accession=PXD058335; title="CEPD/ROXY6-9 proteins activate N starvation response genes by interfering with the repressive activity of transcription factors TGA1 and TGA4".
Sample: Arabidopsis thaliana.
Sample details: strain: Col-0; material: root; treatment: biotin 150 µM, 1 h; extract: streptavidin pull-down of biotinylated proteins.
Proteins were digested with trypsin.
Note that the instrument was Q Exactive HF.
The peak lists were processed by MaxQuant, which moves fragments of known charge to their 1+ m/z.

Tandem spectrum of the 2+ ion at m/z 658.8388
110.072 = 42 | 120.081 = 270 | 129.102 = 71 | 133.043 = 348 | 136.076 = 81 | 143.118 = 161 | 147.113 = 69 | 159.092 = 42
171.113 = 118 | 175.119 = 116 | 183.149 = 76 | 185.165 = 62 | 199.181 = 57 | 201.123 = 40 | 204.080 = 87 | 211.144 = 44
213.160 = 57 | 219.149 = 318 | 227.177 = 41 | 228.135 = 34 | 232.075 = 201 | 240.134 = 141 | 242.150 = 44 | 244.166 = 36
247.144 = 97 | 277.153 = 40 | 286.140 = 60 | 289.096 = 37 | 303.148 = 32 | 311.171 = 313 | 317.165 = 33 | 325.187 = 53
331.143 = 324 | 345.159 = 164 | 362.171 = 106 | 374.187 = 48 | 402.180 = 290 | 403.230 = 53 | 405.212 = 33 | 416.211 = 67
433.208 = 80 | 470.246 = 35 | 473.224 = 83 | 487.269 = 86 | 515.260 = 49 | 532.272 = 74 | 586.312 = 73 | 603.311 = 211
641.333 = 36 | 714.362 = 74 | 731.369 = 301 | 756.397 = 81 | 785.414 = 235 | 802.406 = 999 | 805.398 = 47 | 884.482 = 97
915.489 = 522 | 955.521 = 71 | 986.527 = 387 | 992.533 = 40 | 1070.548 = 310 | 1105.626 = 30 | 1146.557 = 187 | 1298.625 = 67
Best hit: GLC[+57.0215]AIAQAES[+27.9949]LR
Match confidence: good, 90%
Lower-ranked matches: none close
Mods: carbamidomethylation on C3 and formylation on S10
Chemical formula: C54H93N17O19S
Matched intensity: 57%
Cleavages seen: 9 of 11
Neutral mass: 1315.663 Da
Order taken from the database: G1-L2, S10-L11
Identified fragments: 802.406 -> y7; 915.489 -> y8; 986.527 -> y9; 133.043 -> immonium C(cam); 331.143 -> b3; 731.369 -> y6; 402.180 -> b4; 603.311 -> y5; 232.075 -> C[+57.0215]A internal; 1146.557 -> y10; 345.159 -> LC[+57.0215]A internal; 143.118 -> a2; 171.113 -> b2; 175.119 -> y1; 204.080 -> C[+57.0215]A-CO internal; 487.269 -> a5; 714.362 -> b7; 532.272 -> y4; 403.230 -> y3; 515.260 -> b5; 374.187 -> a4; 303.148 -> a3